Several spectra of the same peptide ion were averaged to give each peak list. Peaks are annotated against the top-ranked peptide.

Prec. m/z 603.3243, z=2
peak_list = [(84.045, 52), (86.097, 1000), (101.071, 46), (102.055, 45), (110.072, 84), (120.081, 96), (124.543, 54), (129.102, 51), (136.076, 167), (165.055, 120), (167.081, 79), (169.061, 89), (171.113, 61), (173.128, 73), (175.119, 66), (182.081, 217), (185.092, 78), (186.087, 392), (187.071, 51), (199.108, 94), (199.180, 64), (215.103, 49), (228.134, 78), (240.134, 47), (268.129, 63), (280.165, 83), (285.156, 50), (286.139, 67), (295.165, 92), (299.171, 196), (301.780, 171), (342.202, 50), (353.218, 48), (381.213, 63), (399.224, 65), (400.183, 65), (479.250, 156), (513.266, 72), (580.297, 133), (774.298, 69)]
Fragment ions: 182.081 (y1 +Y), 295.165 (y2 +L), 479.250 (y4 +PS), 580.297 (y5 +T), 186.087 (b2 +GQ), 299.171 (b3 +I), 169.061 (b2-NH3), 167.081 (int. PS-H2O), 171.113 (int. TP-CO), 185.092 (int. PS), 199.108 (int. TP), 215.103 (int. DV), 268.129 (int. TPS-H2O), 286.139 (int. TPS), 342.202 (int. IID), 399.224 (int. TPSL), 84.045 (Imm-Q-NH3), 86.097 (Imm-L/I), 101.071 (Imm-Q), 136.076 (Imm-Y)
Top candidate: GQIIDVTPSLY
Est. probability: 99%
Not ruled out: none
PTMs: none; Molecular formula: C55H88N12O18; Theoretical neutral mass: 1204.6340 Da; Cleavages seen: 6 of 10; Protein match: Acetolactate synthase isozyme 3 small subunit (ilvH, P00894); Protein positions: 110-120; Taxon: Escherichia coli; Stretches of unproven order: G1-Q2, I4-V6, P8-S9

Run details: The sample was sourced from Escherichia coli. Peptide fragmentation: HCD.